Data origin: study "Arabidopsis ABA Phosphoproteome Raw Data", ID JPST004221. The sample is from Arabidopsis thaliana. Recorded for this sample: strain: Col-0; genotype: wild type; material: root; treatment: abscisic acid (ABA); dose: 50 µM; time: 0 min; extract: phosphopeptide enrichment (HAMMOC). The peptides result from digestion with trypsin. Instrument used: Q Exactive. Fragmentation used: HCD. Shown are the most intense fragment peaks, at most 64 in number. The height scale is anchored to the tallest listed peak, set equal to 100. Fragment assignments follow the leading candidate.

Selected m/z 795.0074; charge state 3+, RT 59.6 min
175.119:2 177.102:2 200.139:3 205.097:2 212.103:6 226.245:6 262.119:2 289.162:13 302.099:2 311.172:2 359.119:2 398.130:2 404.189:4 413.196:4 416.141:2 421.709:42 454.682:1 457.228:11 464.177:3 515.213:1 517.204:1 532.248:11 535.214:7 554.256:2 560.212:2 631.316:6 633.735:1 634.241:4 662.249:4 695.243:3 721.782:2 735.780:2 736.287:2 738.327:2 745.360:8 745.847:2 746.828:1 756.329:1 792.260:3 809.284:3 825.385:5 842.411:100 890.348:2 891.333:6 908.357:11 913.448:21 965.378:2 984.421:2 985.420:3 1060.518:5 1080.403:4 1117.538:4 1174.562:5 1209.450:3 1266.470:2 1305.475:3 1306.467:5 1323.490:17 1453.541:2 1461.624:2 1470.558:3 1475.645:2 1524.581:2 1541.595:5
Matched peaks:
| m/z | ion |
|---|---|
| 175.119 | y1 +R |
| 289.162 | y2 +N |
| 404.189 | y3 +D |
| 532.248 | y4 +Q |
| 631.316 | y5 +V |
| 745.360 | y6 +N |
| 842.411 | y7 +P |
| 421.709 | y7++ |
| 913.448 | y8 +A |
| 457.228 | y8++ |
| 1060.518 | y9 +F |
| 1117.538 | y10 +G |
| 1174.562 | y11 +G |
| 1475.645 | y14 +GDE |
| 738.327 | y14++ |
| 464.177 | b4 |
| 535.214 | b5 +A |
| 695.243 | b6 +C(+57.02) |
| 809.284 | b7 +N |
| 908.357 | b8 +V |
| 965.378 | b9 +G |
| 1080.403 | b10 +D |
| 1209.450 | b11 +E |
| 1266.470 | b12 +G |
| 1323.490 | b13 +G |
| 1470.558 | b14 +F |
| 1541.595 | b15 +A |
| 825.385 | y7-NH3 |
| 413.196 | y7-NH3++ |
| 517.204 | b5-H2O |
| 792.260 | b7-NH3 |
| 890.348 | b8-H2O |
| 891.333 | b8-NH3 |
| 1305.475 | b13-H2O |
| 1306.467 | b13-NH3 |
| 1453.541 | b14-NH3 |
| 1524.581 | b15-NH3 |
| 177.102 | internal GF-CO |
| 205.097 | internal GF |
| 212.103 | internal PN |
| 262.119 | internal GGF |
| 302.099 | internal GDE |
| 311.172 | internal PNV |
| 359.119 | internal GDEG |
| 554.256 | internal PNVQD |
Best match: YGQDAC(+57.02)NVGDEGGFAPNVQDNR
Confidence: 0.99
Modified residues: carbamidomethylation on C6
Theoretical neutral mass: 2381.9931 Da
Bond coverage: 18 of 21
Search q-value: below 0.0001
Precursor neutral mass: 2382.000 Da
Order not shown by the fragments: Y1-D4